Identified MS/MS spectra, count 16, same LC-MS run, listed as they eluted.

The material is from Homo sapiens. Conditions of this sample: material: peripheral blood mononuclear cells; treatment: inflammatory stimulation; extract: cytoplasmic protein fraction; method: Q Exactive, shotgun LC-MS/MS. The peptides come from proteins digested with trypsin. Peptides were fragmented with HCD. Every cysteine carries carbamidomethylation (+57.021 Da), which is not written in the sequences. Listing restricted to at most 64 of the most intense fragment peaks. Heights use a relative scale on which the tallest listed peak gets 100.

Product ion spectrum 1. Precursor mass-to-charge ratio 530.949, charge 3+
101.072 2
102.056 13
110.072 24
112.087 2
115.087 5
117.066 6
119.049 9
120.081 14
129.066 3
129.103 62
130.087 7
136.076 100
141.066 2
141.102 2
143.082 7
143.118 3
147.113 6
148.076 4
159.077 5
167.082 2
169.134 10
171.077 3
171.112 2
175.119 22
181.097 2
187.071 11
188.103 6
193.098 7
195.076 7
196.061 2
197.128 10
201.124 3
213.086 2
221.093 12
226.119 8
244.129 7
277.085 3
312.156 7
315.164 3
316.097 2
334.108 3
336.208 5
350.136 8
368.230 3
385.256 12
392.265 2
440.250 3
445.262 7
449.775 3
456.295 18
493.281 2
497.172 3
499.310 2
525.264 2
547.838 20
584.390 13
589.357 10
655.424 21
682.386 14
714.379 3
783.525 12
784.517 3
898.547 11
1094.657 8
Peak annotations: y1 +R 175.119, y3 +PL 385.256, y4 +A 456.295, y5 +K 584.390, y6 +A 655.424, y7 +K 783.525, y7++ 392.265, y8 +D 898.547, y8++ 449.775, y9++ +V 499.310, y10 +P 1094.657, y10++ 547.838, y13++ +GEM[+15.9949] 714.379, b2 +YG 221.093, b3 +E 350.136, b4 +M[+15.9949] 497.172, y3-NH3 368.230, y13-CH4SO++ 682.386, a2 193.098, internal-GE-CO 159.077, internal-PV-CO 169.134, internal-GE 187.071, internal-PV 197.128, internal-DK 244.129, internal-EM[+15.9949] 277.085, internal-PVD 312.156, internal-DKA 315.164, internal-GEM[+15.9949]-H2O 316.097, internal-GEM[+15.9949] 334.108, internal-PVDK 440.250, Imm-E 102.056, Imm-R-NH3 112.087, Imm-Y 136.076
First choice: YGEM[+15.9949]PVDKAKAPLR
P(correct): 0.99
Alternatives: none in contention
Calculated monoisotopic mass: 1589.8236 Da; Explained intensity: 62%; Cleavages seen: 12 of 13; Source protein: Scaffold protein ILK (ILK, Q13418); Organism: Homo sapiens

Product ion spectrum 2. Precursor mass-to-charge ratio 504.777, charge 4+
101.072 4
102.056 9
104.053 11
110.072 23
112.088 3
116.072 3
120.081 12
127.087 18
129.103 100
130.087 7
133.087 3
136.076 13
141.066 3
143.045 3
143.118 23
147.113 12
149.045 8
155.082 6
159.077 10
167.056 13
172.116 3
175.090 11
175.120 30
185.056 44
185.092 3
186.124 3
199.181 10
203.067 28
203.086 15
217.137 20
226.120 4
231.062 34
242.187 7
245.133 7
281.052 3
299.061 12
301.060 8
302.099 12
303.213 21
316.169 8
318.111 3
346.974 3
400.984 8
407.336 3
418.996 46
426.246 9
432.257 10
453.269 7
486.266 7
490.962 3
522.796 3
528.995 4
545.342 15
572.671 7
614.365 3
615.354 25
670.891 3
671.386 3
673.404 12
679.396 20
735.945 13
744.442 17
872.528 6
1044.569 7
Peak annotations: y1 +R 175.120, y2 +K 303.213, y3 +E 432.257, y4 +I 545.342, y5 +Q 673.404, y6 +A 744.442, y7 +K 872.528, y9 +GD 1044.569, y9++ 522.796, y11++ +GK 615.354, y12++ +K 679.396, y12+++ 453.269, y13++ +L 735.945, y13+++ 490.962, b2 +DD 231.062, b3 +A 302.099, y12-NH3++ 670.891, a2 203.067, internal-AML 316.169, internal-DAM 318.111, Imm-Q 101.072, Imm-E 102.056, Imm-M 104.053, Imm-R-NH3 112.088, y12-NH3++ M+1 671.386
First choice: DDAMLLKGKGDKAQIEKR
P(correct): 0.99
Alternatives: none in contention
Calculated monoisotopic mass: 2015.0834 Da; Explained intensity: 38%; Cleavages seen: 13 of 17; Source protein: 60 kDa heat shock protein, mitochondrial (HSPD1, P10809); Organism: Homo sapiens

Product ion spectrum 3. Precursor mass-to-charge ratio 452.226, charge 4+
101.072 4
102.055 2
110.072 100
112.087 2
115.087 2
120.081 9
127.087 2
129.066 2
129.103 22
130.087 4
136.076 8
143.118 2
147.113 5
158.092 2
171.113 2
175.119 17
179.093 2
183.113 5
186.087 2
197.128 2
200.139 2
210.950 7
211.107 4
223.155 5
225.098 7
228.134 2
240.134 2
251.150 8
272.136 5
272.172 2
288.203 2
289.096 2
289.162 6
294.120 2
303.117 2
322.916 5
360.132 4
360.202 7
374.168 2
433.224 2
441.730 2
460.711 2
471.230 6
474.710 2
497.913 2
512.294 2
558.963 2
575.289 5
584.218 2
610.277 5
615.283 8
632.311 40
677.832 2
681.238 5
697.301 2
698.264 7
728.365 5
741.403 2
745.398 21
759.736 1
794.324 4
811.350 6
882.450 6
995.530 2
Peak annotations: y1 +R 175.119, y2 +N 289.162, y3 +A 360.202, y5 +SQ 575.289, y6 +G 632.311, y7 +L 745.398, y8 +H 882.450, y8++ 441.730, y9 +L 995.530, b7 811.350, y1-NH3 158.092, y2-NH3 272.136, y4-NH3 471.230, y6-NH3 615.283, y7-NH3 728.365, b7-NH3 794.324, a1 129.103, internal-LG-CO 143.118, internal-LG 171.113, internal-NA 186.087, internal-LH-CO 223.155, internal-SH 225.098, internal-LH 251.150, Imm-Q 101.072, Imm-H 110.072, Imm-R-NH3 112.087
First choice: [+43.0058]-LNSHMNALHLGSQANR
P(correct): 0.99
Alternatives: none in contention
Calculated monoisotopic mass: 1804.8751 Da; Explained intensity: 72%; Cleavages seen: 8 of 15; Source protein: Glucose-6-phosphate 1-dehydrogenase (G6PD, P11413); Organism: Homo sapiens

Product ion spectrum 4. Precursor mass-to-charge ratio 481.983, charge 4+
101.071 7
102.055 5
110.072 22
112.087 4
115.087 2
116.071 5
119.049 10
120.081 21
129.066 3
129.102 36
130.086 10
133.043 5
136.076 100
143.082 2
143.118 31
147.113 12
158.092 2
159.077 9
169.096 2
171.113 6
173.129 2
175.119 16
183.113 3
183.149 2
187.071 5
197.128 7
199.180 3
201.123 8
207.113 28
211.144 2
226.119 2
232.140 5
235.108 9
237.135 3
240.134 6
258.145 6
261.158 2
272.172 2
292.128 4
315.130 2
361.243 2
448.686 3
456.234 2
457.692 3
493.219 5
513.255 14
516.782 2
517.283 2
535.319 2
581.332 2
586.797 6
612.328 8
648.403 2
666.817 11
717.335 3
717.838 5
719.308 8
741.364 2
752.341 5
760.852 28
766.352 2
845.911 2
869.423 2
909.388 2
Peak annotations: y1 +R 175.119, y2 +G 232.140, y4 +SH 456.234, y5 +G 513.255, y6 +V 612.328, y7 +E 741.364, y8 +Q 869.423, y10++ +FR 586.797, y11++ +C 666.817, y12++ +T 717.335, y13++ +S 760.852, y15++ +GL 845.911, b2 +YA 235.108, b3 +G 292.128, y1-NH3 158.092, y13-NH3++ 752.341, a2 207.113, internal-AG 129.066, internal-GL-CO 143.118, internal-GL 171.113, internal-LS-CO 173.129, internal-LS-H2O 183.113, internal-LS 201.123, internal-GLS-H2O 240.134, internal-GLS 258.145, Imm-Q 101.071, Imm-E 102.055, Imm-H 110.072, Imm-R-NH3 112.087, Imm-F 120.081, Imm-C(cam) 133.043, Imm-Y 136.076, y12++ M+1 717.838
First choice: YAGLSTCFRQEVGSHGR
P(correct): 0.99
Alternatives: none in contention
Calculated monoisotopic mass: 1923.9010 Da; Explained intensity: 72%; Cleavages seen: 13 of 16; Source protein: Serine--tRNA ligase, cytoplasmic (SARS1, P49591); Organism: Homo sapiens

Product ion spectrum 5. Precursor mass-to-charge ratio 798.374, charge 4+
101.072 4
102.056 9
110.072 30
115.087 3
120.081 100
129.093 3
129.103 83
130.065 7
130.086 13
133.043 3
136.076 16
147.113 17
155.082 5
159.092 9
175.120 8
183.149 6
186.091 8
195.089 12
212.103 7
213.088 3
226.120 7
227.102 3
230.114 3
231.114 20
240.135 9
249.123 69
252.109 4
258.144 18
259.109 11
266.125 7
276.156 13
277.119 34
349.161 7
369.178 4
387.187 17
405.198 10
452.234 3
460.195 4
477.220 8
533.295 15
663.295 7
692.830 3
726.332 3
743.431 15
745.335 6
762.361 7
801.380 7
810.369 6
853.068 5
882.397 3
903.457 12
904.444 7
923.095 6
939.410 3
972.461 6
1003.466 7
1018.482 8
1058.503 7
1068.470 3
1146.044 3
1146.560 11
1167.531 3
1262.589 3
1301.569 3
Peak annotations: y1 +K 147.113, y2 +E 276.156, y3 +E 405.198, y4 +K 533.295, y6 +PI 743.431, y7 +C 903.457, y7++ 452.234, y8 +D 1018.482, y9 +K 1146.560, y13++ 810.369, y15++ +EE 939.410, y16++ +K 1003.466, y18++ +WV 1146.044, y22+++ 923.095, b2 +EF 277.119, b23+++ 972.461, y1-H2O 129.103, y1-NH3 130.086, y2-H2O 258.144, y3-H2O 387.187, y13-H2O++ 801.380, b2-H2O 259.109, b7-H2O 882.397, b8-H2O 1068.470, b9-H2O 1167.531, a1 102.056, a2 249.123, internal-PN 212.103, internal-TQ 230.114, internal-NH 252.109, internal-HQ 266.125, internal-PNH 349.161, internal-PNHQ 477.220, internal-PNHQW 663.295, Imm-Q 101.072, Imm-H 110.072, Imm-F 120.081, Imm-C(cam) 133.043, Imm-W 159.092
First choice: EFFPNHQWVKEETQEDKDCPIKEEK
P(correct): 0.99
Alternatives: none in contention
Calculated monoisotopic mass: 3189.4713 Da; Explained intensity: 79%; Cleavages seen: 14 of 24; Source protein: Tyrosine-protein phosphatase non-receptor type 1 (PTPN1, P18031); Organism: Homo sapiens

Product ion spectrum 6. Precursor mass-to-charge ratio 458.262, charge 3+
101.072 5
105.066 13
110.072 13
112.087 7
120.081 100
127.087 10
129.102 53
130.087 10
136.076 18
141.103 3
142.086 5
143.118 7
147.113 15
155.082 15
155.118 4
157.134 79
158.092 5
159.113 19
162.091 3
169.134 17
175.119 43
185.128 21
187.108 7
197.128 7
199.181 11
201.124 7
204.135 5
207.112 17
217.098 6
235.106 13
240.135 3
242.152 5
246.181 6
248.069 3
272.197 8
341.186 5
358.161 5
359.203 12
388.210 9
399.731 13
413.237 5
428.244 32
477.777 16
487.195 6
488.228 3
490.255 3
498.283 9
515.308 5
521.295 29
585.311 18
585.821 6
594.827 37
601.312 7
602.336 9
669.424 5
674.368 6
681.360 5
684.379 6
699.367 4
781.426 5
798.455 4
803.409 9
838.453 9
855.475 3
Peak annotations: y1 +R 175.119, y4 +PSR 515.308, y5 +S 602.336, y7 +PV 798.455, y7++ 399.731, y8 +G 855.475, y8++ 428.244, y9++ +V 477.777, y10++ +S 521.295, y11++ +F 594.827, b2 +AI 185.128, y1-NH3 158.092, y4-NH3 498.283, y5-NH3 585.311, y6-NH3 684.379, y7-NH3 781.426, y8-NH3 838.453, y11-H2O++ 585.821, a2 157.134, internal-GP-CO 127.087, internal-GP 155.082, internal-SV-CO 159.113, internal-PV-CO 169.134, internal-SV 187.108, internal-PV 197.128, internal-FS-CO 207.112, internal-FS-H2O 217.098, internal-FS 235.106, Imm-R-NH3 112.087, Imm-F 120.081
First choice: AIFSVGPVSPSRR
P(correct): 0.99
Alternatives: none in contention
Calculated monoisotopic mass: 1371.7623 Da; Explained intensity: 67%; Cleavages seen: 8 of 12

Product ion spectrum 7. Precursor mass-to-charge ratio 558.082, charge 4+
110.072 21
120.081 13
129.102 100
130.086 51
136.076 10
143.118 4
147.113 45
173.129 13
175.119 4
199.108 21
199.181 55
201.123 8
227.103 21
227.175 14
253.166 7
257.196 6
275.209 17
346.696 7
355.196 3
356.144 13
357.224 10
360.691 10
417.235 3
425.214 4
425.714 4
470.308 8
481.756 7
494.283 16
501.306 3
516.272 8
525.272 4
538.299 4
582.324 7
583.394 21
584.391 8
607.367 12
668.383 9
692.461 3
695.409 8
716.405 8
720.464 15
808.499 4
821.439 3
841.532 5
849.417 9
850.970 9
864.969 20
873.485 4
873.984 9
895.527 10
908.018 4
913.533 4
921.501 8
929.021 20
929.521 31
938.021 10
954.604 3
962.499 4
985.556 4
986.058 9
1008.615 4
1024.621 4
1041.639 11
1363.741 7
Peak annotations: y1 +K 147.113, y2 +K 275.209, y4 +PE 501.306, y7 +LRA 841.532, y8 +L 954.604, y9 +S 1041.639, y17+++ 668.383, b2 +LL 227.175, b5 +SIR 583.394, b6 +H 720.464, b9++ +PEE 538.299, b16++ 913.533, y1-H2O 129.102, y1-NH3 130.086, y2-H2O 257.196, y9-NH3 1024.621, b8-NH3 929.521, a2 199.181, a6 692.461, internal-PEK 355.196, internal-PEE 356.144, internal-SIR 357.224, internal-LSIR 470.308, internal-SIRH 494.283, Imm-H 110.072
First choice: LLSIRHPEELSLLRAPEKK
P(correct): 0.99
Alternatives: none in contention
Calculated monoisotopic mass: 2228.3005 Da; Explained intensity: 59%; Cleavages seen: 11 of 18; Source protein: Fermitin family homolog 3 (FERMT3, Q86UX7); Organism: Homo sapiens

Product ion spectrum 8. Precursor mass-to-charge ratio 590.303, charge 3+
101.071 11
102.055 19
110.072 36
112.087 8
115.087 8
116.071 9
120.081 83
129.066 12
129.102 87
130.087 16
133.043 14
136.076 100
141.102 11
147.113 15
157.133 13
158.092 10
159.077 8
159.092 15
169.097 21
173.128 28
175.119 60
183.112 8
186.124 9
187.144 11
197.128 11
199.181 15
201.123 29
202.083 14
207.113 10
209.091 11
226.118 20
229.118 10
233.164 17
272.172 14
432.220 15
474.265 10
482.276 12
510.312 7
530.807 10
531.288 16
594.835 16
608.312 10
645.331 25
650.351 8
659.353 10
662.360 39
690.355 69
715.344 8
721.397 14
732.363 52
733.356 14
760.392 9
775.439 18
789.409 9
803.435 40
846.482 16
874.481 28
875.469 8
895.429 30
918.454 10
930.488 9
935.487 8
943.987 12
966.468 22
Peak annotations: y1 +R 175.119, y3 +QE 432.220, y4 +V 531.288, y5 +N 645.331, y6 +S 732.363, y7 +Y 895.429, y8 +A 966.468, b6 690.355, b7 +L 803.435, b8 +A 874.481, y1-NH3 158.092, y6-NH3 715.344, a6 662.360, a8 846.482, internal-SN 202.083, Imm-Q 101.071, Imm-E 102.055, Imm-R-NH3 112.087, Imm-F 120.081, Imm-Y 136.076
First choice: DRTFAVLAYSNVQER
P(correct): 0.99
Alternatives: none in contention
Calculated monoisotopic mass: 1767.8904 Da; Explained intensity: 50%; Cleavages seen: 8 of 14; Source protein: Protein cereblon (CRBN, Q96SW2); Organism: Homo sapiens

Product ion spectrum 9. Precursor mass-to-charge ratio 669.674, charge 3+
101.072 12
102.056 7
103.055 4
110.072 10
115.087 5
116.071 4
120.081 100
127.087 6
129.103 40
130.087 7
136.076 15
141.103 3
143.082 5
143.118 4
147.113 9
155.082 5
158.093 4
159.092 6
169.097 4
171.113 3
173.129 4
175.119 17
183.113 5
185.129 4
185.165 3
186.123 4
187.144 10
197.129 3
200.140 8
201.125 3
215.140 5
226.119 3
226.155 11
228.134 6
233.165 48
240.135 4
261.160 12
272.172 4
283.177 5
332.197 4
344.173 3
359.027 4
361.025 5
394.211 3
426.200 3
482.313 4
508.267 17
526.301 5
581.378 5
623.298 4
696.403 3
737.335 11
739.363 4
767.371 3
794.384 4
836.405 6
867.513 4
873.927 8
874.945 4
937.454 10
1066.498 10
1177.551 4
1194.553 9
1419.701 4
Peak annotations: y1 +R 175.119, y3 +FW 508.267, y4 +D 623.298, y5 +N 737.335, y6 +V 836.405, y7 +T 937.454, y8 +E 1066.498, y9 +Q 1194.553, y11 +PK 1419.701, y15++ 873.927, b2 +FI 261.160, b3 +A 332.197, y1-NH3 158.093, y2-NH3 344.173, y13-NH3++ 794.384, a2 233.165, internal-AA-CO 115.087, internal-GP-CO 127.087, internal-AA 143.082, internal-GP 155.082, internal-TV-CO 173.129, internal-TV-H2O 183.113, internal-IA 185.129, internal-TV 201.125, internal-PK 226.155, internal-GPK 283.177, Imm-Q 101.072, Imm-E 102.056, Imm-F 120.081, Imm-W 159.092
First choice: FIAAQGPKQETVNDFWR
P(correct): 0.99
Alternatives: none in contention
Calculated monoisotopic mass: 2006.0010 Da; Explained intensity: 64%; Cleavages seen: 11 of 16; Source protein: Receptor-type tyrosine-protein phosphatase epsilon (PTPRE, P23469); Organism: Homo sapiens

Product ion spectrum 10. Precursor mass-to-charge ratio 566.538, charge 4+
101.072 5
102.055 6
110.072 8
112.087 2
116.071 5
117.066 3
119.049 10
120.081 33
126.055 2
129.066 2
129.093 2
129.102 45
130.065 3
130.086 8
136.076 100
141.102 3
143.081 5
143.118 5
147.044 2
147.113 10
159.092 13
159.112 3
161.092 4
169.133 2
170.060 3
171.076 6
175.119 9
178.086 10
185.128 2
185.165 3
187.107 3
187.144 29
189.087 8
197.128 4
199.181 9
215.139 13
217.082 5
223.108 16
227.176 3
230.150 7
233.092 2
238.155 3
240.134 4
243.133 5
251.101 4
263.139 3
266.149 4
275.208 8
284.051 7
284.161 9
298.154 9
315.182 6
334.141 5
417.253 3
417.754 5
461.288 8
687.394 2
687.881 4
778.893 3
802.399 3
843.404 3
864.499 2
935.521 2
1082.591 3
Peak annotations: y1 +K 147.113, y2 +K 275.208, y3 +W 461.288, y12++ 778.893, y13++ +E 843.404, b2 +YS 251.101, y1-H2O 129.102, y1-NH3 130.086, b2-H2O 233.092, b3-H2O 334.141, a2 223.108, internal-ST-CO 161.092, internal-ST-H2O 171.076, internal-TL-CO 187.144, internal-ST 189.087, internal-TL-H2O 197.128, internal-LL-CO 199.181, internal-TL 215.139, internal-ES 217.082, internal-LL 227.176, internal-LE 243.133, internal-WK 315.182, Imm-E 102.055, Imm-F 120.081, Imm-Y 136.076, Imm-W 159.092
First choice: YSTLLESEKNTFM[+15.9949]EIWKK
P(correct): 0.90
Alternatives: none in contention
Calculated monoisotopic mass: 2262.1242 Da; Explained intensity: 69%; Cleavages seen: 6 of 17; Source protein: Adenosine deaminase 2 (ADA2, Q9NZK5); Organism: Homo sapiens

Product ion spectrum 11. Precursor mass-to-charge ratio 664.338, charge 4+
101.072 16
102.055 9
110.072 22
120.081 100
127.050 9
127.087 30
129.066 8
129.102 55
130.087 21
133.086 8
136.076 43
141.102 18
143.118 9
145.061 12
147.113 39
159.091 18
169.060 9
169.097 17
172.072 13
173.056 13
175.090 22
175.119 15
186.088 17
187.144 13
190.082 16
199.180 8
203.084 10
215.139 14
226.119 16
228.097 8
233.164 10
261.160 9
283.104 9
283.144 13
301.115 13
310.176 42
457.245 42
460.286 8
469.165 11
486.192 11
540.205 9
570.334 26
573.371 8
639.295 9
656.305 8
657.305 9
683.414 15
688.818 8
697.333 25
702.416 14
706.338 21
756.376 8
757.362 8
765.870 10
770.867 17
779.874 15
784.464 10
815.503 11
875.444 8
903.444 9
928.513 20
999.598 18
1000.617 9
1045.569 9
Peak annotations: y1 +K 147.113, y2 +Y 310.176, y3 +F 457.245, y4 +I 570.334, y5 +L 683.414, y6 +T 784.464, y8 +GS 928.513, b2 +N[+0.9840]G 173.056, b3 +Q 301.115, b5 +NA 486.192, b7 +AV 656.305, b13++ 706.338, b14++ +F 779.874, y1-H2O 129.102, y1-NH3 130.087, b3-H2O 283.104, b5-NH3 469.165, b6-NH3 540.205, b13-H2O++ 697.333, b14-H2O++ 770.867, a2 145.061, internal-AG 129.066, internal-PA-CO 141.102, internal-PA 169.097, internal-GQ 186.088, internal-TL-CO 187.144, internal-TL 215.139, internal-PAG 226.119, internal-IF-CO 233.164, internal-IF 261.160, Imm-Q 101.072, Imm-E 102.055, Imm-H 110.072, Imm-F 120.081, Imm-Y 136.076
First choice: N[+0.9840]GQNAAVVHRFESFPAGSTLIFYK
P(correct): 0.90
Alternatives: NGQ[+0.9840]NAAVVHRFESFPAGSTLIFYK (confidence 0.05)
Same sequence; the site is what is uncertain.
Calculated monoisotopic mass: 2653.3289 Da; Explained intensity: 69%; Cleavages seen: 13 of 23; Source protein: Torsin-1A-interacting protein 1 (TOR1AIP1, Q5JTV8); Organism: Homo sapiens

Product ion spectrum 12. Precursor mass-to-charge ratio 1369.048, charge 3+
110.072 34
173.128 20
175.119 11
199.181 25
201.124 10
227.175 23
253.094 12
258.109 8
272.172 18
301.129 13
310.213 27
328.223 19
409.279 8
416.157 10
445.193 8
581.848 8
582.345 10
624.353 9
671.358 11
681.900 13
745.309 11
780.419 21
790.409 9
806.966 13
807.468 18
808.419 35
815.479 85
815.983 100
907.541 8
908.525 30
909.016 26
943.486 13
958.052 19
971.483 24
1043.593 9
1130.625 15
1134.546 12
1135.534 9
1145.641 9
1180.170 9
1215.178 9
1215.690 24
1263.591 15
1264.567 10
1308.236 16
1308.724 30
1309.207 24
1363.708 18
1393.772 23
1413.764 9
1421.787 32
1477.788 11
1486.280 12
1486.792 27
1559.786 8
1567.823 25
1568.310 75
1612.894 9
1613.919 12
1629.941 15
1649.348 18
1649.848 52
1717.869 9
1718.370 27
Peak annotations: y1 +R 175.119, y2 +P 272.172, y10++ 581.848, y12++ +TV 681.900, y15 +PGI 1629.941, y15++ 815.479, y17++ +GE 908.525, y18++ +V 958.052, y24++ 1215.178, y26++ +GE 1308.236, y29++ +GGI 1421.787, y30++ +E 1486.280, y31++ +Y 1567.823, y32++ +Y 1649.348, y33++ +H 1717.869, b2 +IL 227.175, b3 +T 328.223, b6 +VED 671.358, b7 +H 808.419, b8 +Y 971.483, b9 +Y 1134.546, b10 +E 1263.591, y5-NH3 624.353, y8-NH3 907.541, y10-NH3 1145.641, y15-NH3++ 806.966, y30-NH3++ 1477.788, b3-H2O 310.213, b4-H2O 409.279, b7-H2O 790.409, a2 199.181, a8 943.486, internal-TV-CO 173.128, internal-TV 201.124, internal-DH 253.094, internal-GEA 258.109, internal-HY 301.129, internal-DHY 416.157, internal-TVED 445.193, Imm-H 110.072, y10++ M+1 582.345, y15-NH3++ M+1 807.468, y15++ M+1 815.983, y24++ M+1 1215.690, y30++ M+1 1486.792, y32++ M+1 1649.848, y33++ M+1 1718.370
First choice: ILTVEDHYYEGGIGEAVSSAVVGEPGITVTHLAVNRVPR
P(correct): 0.90
Alternatives: none in contention
Calculated monoisotopic mass: 4104.1280 Da; Explained intensity: 75%; Cleavages seen: 16 of 38; Source protein: Transketolase (TKT, P29401); Organism: Homo sapiens

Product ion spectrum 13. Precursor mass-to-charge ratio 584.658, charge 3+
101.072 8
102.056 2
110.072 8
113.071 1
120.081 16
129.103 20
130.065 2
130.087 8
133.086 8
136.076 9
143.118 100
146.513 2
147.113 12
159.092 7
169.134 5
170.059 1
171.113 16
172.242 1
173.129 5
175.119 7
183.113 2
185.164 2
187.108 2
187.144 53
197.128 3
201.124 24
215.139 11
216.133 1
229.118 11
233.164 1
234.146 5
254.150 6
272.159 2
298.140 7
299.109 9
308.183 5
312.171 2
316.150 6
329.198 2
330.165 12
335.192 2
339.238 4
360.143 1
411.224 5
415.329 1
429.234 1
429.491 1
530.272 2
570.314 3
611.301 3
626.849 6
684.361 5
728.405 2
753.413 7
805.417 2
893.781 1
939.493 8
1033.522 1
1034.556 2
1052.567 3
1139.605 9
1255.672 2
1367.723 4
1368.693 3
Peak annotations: y1 +K 147.113, y6 753.413, y7 +W 939.493, y8 +L 1052.567, y9 +S 1139.605, y9++ 570.314, y10++ +I 626.849, y11 +D 1367.723, y11++ 684.361, b2 +GI 171.113, b3 +T 272.159, y1-H2O 129.103, y1-NH3 130.087, y8-H2O 1034.556, b3-H2O 254.150, a2 143.118, internal-IS-CO 173.129, internal-IS-H2O 183.113, internal-IT-CO 187.144, internal-IT-H2O 197.128, internal-IS 201.124, internal-IT 215.139, internal-ID 229.118, internal-DIS-H2O 298.140, internal-DIS 316.150, internal-TID 330.165, internal-IDIS 429.234, Imm-E 102.056, Imm-F 120.081, Imm-W 159.092
First choice: GITIDISLWKFETTK
P(correct): 0.99
Alternatives: none in contention
Calculated monoisotopic mass: 1750.9505 Da; Explained intensity: 77%; Cleavages seen: 9 of 14; Source protein: Elongation factor 1-alpha 2 (EEF1A2, Q05639); Organism: Homo sapiens

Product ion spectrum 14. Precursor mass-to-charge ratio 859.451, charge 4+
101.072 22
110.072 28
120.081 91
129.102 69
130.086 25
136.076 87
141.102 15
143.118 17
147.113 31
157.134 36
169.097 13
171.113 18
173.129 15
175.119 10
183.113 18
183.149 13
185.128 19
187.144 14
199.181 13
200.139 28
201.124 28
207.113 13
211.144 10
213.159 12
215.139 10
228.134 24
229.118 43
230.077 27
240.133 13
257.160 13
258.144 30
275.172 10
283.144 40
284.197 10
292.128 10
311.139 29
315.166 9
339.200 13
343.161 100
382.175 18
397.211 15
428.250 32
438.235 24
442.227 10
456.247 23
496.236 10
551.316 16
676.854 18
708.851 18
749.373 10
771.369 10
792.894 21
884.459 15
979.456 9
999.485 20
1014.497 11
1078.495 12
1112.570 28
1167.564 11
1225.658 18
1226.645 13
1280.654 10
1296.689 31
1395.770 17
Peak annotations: y1 +K 147.113, y2 +Q 275.172, y3 +Y 438.235, y4 +I 551.316, y8 1078.495, y11++ +PLQ 708.851, y13++ +PA 792.894, b2 +LD 229.118, b3 +N 343.161, b4 +L 456.247, y1-H2O 129.102, y1-NH3 130.086, y2-H2O 257.160, y2-NH3 258.144, y8-CH4SO 1014.497, y11-CH4SO++ 676.854, a2 201.124, a3 315.166, a4 428.250, internal-LVA 284.197, internal-PLQ 339.200, internal-DNLV 442.227, Imm-Q 101.072, Imm-H 110.072, Imm-Y 136.076
First choice: LDNLVAILDINRLGQSDPAPLQHQM[+15.9949]DIYQK
P(correct): 0.90
Alternatives: none in contention
Calculated monoisotopic mass: 3433.7664 Da; Explained intensity: 49%; Cleavages seen: 10 of 29; Source protein: Transketolase (TKT, P29401); Organism: Homo sapiens

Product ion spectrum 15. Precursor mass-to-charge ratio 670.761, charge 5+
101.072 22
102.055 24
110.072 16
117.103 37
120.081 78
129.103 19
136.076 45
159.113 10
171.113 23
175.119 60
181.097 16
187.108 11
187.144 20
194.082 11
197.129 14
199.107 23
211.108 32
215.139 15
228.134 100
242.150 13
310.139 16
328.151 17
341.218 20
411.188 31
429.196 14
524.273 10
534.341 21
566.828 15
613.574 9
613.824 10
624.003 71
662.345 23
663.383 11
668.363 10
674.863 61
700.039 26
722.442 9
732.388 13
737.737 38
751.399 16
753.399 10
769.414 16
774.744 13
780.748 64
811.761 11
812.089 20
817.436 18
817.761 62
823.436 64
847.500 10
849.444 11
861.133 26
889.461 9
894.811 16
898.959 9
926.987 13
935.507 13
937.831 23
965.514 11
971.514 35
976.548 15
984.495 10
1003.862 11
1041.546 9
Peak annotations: y1 +R 175.119, y4 +VFI 534.341, y5 +E 663.383, y7 +AI 847.500, y8 +E 976.548, y9++ +R 566.828, y11++ +SE 674.863, y12++ +D 732.388, y15++ +LHR 935.507, y15+++ 624.003, y16+++ +D 662.345, y17+++ +L 700.039, y18+++ +L 737.737, y19+++ +E 780.748, y20+++ +Q 823.436, y21+++ +L 861.133, y22+++ +T 894.811, y23+++ +E 937.831, y24+++ +T 971.514, y25+++ +P 1003.862, y26+++ +L 1041.546, b2 +VQ 228.134, b3 +L 341.218, b6 +PTE 668.363, b7 +T 769.414, y15-NH3++ 926.987, y16-NH3++ 984.495, b2-NH3 211.108, b7-H2O 751.399, internal-PT-CO 171.113, internal-PT-H2O 181.097, internal-TL-CO 187.144, internal-TL-H2O 197.129, internal-PT 199.107, internal-TL 215.139, internal-QL 242.150, internal-PTE-H2O 310.139, internal-PTE 328.151, internal-PTET 429.196, Imm-Q 101.072, Imm-E 102.055, Imm-H 110.072, Imm-F 120.081
First choice: VQLPTETLQELLDLHRDSEREAIEVFIR
P(correct): 0.99
Alternatives: none in contention
Calculated monoisotopic mass: 3348.7678 Da; Explained intensity: 75%; Cleavages seen: 20 of 27; Source protein: Guanylate-binding protein 1 (GBP1, P32455); Organism: Homo sapiens

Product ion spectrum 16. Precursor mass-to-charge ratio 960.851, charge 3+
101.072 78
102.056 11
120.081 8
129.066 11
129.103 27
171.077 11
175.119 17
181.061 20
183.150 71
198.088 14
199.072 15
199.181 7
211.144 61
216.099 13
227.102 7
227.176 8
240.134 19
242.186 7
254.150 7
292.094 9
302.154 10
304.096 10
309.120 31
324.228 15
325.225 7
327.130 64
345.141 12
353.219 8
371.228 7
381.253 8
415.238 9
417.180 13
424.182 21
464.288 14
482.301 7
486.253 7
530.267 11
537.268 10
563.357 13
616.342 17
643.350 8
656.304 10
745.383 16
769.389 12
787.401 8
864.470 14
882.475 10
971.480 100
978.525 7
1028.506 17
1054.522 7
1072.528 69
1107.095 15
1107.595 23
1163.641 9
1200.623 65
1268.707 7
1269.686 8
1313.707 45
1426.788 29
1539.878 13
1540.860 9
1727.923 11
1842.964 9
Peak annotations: y1 +R 175.119, y5 616.342, y6 +E 745.383, y8 +PE 971.480, y9 +T 1072.528, y10 +K 1200.623, y11 +L 1313.707, y12 +L 1426.788, y13 +L 1539.878, y15 +GM 1727.923, y15++ 864.470, y16 +D 1842.964, y17++ +I 978.525, y20++ +GTV 1107.095, y21++ +L 1163.641, y23++ +PL 1268.707, b3 +ESQ 345.141, y9-H2O 1054.522, b2-H2O 199.072, b3-H2O 327.130, b4-H2O 424.182, b5-H2O 537.268, a1 102.056, internal-PL-CO 183.150, internal-SQ-H2O 198.088, internal-LL-CO 199.181, internal-PL 211.144, internal-SQ 216.099, internal-PE 227.102, internal-LL 227.176, internal-LK 242.186, internal-GML 302.154, internal-DGM 304.096, internal-PLL 324.228, internal-LGTV 371.228, internal-PLLG 381.253, internal-GMLL 415.238, internal-IDGM 417.180, internal-PLLGT 482.301, Imm-Q 101.072, y20++ M+1 1107.595
First choice: ESQPLLGTVIDGMLLLKTPEELQAER
P(correct): 0.99
Alternatives: none in contention
Calculated monoisotopic mass: 2879.5314 Da; Explained intensity: 77%; Cleavages seen: 15 of 25; Source protein: Liver carboxylesterase 1 (CES1, P23141); Organism: Homo sapiens